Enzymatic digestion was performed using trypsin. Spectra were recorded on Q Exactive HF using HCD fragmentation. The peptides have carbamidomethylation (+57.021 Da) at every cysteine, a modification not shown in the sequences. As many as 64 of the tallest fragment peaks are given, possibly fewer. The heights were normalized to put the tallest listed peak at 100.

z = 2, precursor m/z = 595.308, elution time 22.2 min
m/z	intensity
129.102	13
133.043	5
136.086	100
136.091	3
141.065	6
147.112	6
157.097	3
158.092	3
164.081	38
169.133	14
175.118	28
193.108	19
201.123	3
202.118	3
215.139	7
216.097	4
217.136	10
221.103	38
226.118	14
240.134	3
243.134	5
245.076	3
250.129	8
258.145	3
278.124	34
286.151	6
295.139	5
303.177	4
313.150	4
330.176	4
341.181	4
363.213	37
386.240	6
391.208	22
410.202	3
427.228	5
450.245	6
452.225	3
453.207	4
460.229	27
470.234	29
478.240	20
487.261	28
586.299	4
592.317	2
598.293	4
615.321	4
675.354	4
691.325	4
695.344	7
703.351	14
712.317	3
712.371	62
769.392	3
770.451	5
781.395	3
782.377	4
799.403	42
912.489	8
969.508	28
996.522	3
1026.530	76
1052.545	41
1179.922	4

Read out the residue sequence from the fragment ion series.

The 2+ precursor ion, m/z 595.308, has neutral mass 1188.601 Da.

In the y series, reading runs from the C-terminus and begins at water plus a proton (19.018):
y1 175.118: +156.100 = R
y2 303.177: +128.059 = Q
y4 487.261: +184.084 = perhaps P + S (order unknown)
y5 615.321: +128.060 = Q
y6 712.371: +97.050 = P
y7 799.403: +87.032 = S
y8 912.489: +113.086 = L/I
y9 969.508: +57.019 = G
y10 1026.530: +57.022 = G
Difference between MH+ and the last y ion: 163.08 = perhaps Y

Take a proton (1.007) as the start and read the b series from the N-terminus:
b1 164.081: +163.074 = perhaps Y
b2 221.103: +57.022 = G
b3 278.124: +57.021 = G
b4 391.208: +113.084 = L/I
b5 478.240: +87.032 = S
b7 703.351: +225.111 = perhaps P + Q (order unknown)

The steps fix (163.074 Da)GGLSPQ(184.084 Da)QR, where a mass stands for residues that they leave open. Mass does not tell L from I, so L stands for either.

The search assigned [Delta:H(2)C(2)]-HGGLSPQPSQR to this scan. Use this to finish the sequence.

[Delta:H(2)C(2)]-H accounts for the 163.074 gap (calc. 163.075).
PS accounts for the 184.084 gap (calc. 184.085).
Peptide mass: 1188.600 Da (calculated).

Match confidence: 90%
Explained peaks: 136.086 = a(1), 158.092 = y(1)-NH3, 164.081 = b(1), 175.118 = y(1), 193.108 = a(2), 201.123 = LS internal, 216.097 = SQ internal, 221.103 = b(2), 226.118 = PQ internal, 240.134 = GLS-H2O internal, 250.129 = a(3), 258.145 = GLS internal, 278.124 = b(3), 286.151 = y(2)-NH3, 295.139 = SPQ-H2O internal, 303.177 = y(2), 313.150 = SPQ internal, 363.213 = a(4), 391.208 = b(4), 410.202 = SPQP internal, 450.245 = a(5), 460.229 = b(5)-H2O, 470.234 = y(4)-NH3, 478.240 = b(5), 487.261 = y(4), 586.299 = p-H2O^2, 598.293 = y(5)-NH3, 615.321 = y(5), 675.354 = a(7), 695.344 = y(6)-NH3, 703.351 = b(7), 712.371 = y(6), 781.395 = y(7)-H2O, 782.377 = y(7)-NH3, 799.403 = y(7), 912.489 = y(8), 969.508 = y(9), 1026.530 = y(10)